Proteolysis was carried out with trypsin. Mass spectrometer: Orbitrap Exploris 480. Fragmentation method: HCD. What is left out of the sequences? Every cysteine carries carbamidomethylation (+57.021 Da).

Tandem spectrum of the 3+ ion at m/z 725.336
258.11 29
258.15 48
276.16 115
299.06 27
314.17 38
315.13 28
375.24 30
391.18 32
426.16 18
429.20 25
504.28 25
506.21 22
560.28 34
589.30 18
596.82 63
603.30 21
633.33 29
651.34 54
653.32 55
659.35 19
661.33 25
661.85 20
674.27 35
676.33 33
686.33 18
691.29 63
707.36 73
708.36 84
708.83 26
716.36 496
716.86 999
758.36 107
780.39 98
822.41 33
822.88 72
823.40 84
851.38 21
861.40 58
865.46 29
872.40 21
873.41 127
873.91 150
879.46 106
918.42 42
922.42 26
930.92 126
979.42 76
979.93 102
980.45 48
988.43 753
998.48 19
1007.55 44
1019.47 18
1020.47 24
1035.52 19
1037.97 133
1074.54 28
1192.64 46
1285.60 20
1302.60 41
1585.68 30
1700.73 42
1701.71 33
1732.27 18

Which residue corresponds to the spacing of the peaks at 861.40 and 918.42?
For a gap of 57.02, the match is glycine (G), with residue mass 57.02.

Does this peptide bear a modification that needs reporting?
Nope.

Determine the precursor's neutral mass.
By the relation M = (m/z − 1.00728) × 3, M is 2172.986 Da.

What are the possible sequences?
VVDDTEGRPWTGGLGQDDEK
Estimated confidence: 99%

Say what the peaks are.
258.15 -> y2-H2O; 276.16 -> y2; 314.17 -> b3; 391.18 -> y3; 429.20 -> b4; 506.21 -> y4; 674.27 -> y6-NH3; 691.29 -> y6; 758.36 -> y14++; 822.88 -> y15++; 861.40 -> y8; 872.40 -> b8; 873.41 -> y16++; 873.91 -> y16++ isotope; 918.42 -> y9; 922.42 -> y17-NH3++; 930.92 -> y17++; 979.42 -> y18-H2O++; 979.93 -> y18-NH3++; 988.43 -> y18++; 1019.47 -> y10; 1037.97 -> y19++; 1302.60 -> y12

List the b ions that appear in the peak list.
b3, b4 and b8.

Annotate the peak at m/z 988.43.
The peak at m/z 988.43 is y18++: the last 18 residues (DDTEGRPWTGGLGQDDEK), charge 2+.

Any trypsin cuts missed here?
No, none.